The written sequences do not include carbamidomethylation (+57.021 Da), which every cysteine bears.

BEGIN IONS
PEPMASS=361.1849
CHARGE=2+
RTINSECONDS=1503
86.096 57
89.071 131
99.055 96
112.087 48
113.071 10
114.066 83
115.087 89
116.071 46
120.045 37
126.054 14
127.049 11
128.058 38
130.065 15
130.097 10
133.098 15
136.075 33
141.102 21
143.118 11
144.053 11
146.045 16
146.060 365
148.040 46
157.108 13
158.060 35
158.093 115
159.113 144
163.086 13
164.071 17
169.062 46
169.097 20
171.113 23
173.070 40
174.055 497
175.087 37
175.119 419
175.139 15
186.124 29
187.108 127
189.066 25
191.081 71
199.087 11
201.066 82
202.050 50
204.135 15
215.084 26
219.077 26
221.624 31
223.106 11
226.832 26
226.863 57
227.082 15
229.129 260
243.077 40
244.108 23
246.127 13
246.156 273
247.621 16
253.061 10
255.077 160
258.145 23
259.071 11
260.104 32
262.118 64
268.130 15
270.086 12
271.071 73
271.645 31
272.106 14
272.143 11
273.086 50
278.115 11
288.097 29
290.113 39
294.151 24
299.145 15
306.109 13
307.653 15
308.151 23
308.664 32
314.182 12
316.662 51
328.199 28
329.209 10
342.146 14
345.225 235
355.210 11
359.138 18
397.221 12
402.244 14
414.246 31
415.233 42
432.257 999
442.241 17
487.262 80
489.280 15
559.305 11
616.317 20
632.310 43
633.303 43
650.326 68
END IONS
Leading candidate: MSASVAR
How sure: 0.75
Not ruled out: -
Matched peaks:
m/z 112.087: immonium R-NH3
m/z 143.118: internal-VA-CO
m/z 157.108: y1-H2O
m/z 158.093: y1-NH3
m/z 159.113: internal-SV-CO
m/z 169.097: internal-SV-H2O
m/z 171.113: internal-VA
m/z 175.119: y1
m/z 187.108: internal-SV
m/z 219.077: b2
m/z 229.129: y2-NH3
m/z 246.156: y2
m/z 258.145: internal-ASV
m/z 272.106: b3-H2O
m/z 328.199: y3-NH3
m/z 345.225: y3
m/z 359.138: b4-H2O
m/z 414.246: y4-H2O
m/z 415.233: y4-NH3
m/z 432.257: y4

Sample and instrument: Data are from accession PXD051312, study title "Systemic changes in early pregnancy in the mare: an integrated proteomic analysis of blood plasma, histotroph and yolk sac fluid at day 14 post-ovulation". Sample from Equus caballus. The sample: health: non-pregnant; time: day 14 post-ovulation. Proteolytic enzyme: trypsin. Fragmentation: HCD.